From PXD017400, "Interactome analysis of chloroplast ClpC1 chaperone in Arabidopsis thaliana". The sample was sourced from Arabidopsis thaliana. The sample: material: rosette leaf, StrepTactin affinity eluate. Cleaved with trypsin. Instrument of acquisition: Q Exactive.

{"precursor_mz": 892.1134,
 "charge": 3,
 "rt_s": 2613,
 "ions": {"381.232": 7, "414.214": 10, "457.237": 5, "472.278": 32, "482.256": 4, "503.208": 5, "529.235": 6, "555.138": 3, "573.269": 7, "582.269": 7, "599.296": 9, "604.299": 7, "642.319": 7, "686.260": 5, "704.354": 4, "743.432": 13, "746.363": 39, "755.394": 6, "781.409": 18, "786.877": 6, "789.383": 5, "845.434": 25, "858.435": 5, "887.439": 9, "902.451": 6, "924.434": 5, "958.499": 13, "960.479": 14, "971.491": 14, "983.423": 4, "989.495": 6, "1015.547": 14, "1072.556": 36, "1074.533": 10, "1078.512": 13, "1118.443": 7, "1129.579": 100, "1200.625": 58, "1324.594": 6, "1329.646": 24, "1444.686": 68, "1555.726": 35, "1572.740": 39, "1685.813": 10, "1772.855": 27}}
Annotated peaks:
582.269  y4-NH3
599.296  y4
642.319  b6
746.363  y5
755.394  b7
786.877  y14(2+)
845.434  y6
902.451  b8
958.499  y7
960.479  y17(2+)
971.491  b9-H2O
989.495  b9
1015.547  y8
1072.556  y9
1074.533  y19(2+)
1129.579  y10
1200.625  y11
1329.646  y12
1444.686  y13
1555.726  y14-NH3
1572.740  y14
1685.813  y15
1772.855  y16
Best hit: IGQDLDLFSIQDEAGGGLVFW(+31.99)HPK (90%)
Modified residues: dioxidation on W21
Explained intensity: 76%
Bond coverage: 16 of 23